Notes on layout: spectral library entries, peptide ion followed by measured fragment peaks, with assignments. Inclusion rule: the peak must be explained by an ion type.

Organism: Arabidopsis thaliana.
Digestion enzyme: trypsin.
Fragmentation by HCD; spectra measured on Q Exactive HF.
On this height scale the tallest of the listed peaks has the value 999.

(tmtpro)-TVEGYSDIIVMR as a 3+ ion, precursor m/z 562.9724
102.055 244 "immonium E",
136.076 999 "immonium Y",
158.092 43 "y1-NH3",
175.119 254 "y1",
289.132 99 "y2-NH3",
305.214 240 "intact tag",
306.159 93 "y2",
316.149 54 "internal SDI",
388.201 48 "y3-NH3",
405.227 200 "y3",
406.261 345 "b1",
477.335 54 "a2",
487.319 53 "b2-H2O",
505.330 299 "b2",
518.312 425 "y4",
606.376 39 "a3",
631.394 252 "y5",
634.371 210 "b3",
691.393 461 "b4",
746.425 229 "y6",
833.452 239 "y7",
854.454 39 "b5",
1056.512 97 "b7"
Confidence: confident

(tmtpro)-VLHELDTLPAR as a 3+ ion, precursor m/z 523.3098
102.056 85 "immonium E",
110.072 999 "immonium H",
141.102 37 "internal PA-CO",
169.097 49 "internal PA",
175.119 140 "y1",
215.139 32 "internal TL",
239.114 25 "internal HE-CO",
267.109 36 "internal HE",
305.214 158 "intact tag",
326.183 183 "y3-NH3",
327.717 152 "b3++",
343.209 98 "y3",
376.288 62 "a1",
392.238 104 "b4++",
404.283 344 "b1",
456.293 38 "y4",
489.372 29 "a2",
506.295 36 "b6++",
517.367 561 "b2",
557.341 226 "y5",
654.429 39 "b3",
672.368 129 "y6",
785.451 132 "y7",
896.483 27 "y8-H2O",
914.494 112 "y8",
1051.556 33 "y9"
Confidence: confident

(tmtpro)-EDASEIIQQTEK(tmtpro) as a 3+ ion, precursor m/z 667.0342
101.071 43 "immonium Q",
102.055 177 "immonium E",
305.214 128 "intact tag",
434.257 228 "b1",
451.320 999 "y1",
549.284 68 "b2",
580.363 107 "y2",
620.320 84 "b3",
681.410 132 "y3",
689.342 65 "b4-H2O",
707.352 86 "b4",
808.401 60 "a5",
836.395 519 "b5",
949.478 194 "b6",
1062.565 47 "b7"
Confidence: confident